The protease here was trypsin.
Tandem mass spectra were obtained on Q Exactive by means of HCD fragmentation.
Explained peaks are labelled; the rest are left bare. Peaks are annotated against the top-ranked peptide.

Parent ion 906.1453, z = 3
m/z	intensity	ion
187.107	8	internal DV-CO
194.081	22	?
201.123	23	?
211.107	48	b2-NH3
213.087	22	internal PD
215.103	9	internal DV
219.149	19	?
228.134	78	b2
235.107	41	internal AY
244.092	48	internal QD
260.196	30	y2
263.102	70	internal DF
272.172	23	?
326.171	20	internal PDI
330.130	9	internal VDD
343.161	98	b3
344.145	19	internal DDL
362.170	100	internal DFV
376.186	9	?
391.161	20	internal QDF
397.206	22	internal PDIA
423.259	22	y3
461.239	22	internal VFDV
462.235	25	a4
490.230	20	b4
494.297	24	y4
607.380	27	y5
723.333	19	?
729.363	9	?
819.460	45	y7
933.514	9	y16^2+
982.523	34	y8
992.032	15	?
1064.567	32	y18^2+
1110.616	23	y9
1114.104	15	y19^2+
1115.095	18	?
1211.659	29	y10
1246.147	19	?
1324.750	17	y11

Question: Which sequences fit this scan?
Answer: VQDFVFDVVDDLLTKYPDIAYIK (99%)

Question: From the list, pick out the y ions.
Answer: y2, y3, y4, y5, y7, y8, y9, y10, y11, y16, y18 and y19.

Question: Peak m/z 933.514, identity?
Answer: You are looking at y16^2+ at m/z 933.514, which corresponds to the last 16 residues (VVDDLLTKYPDIAYIK), charge 2+.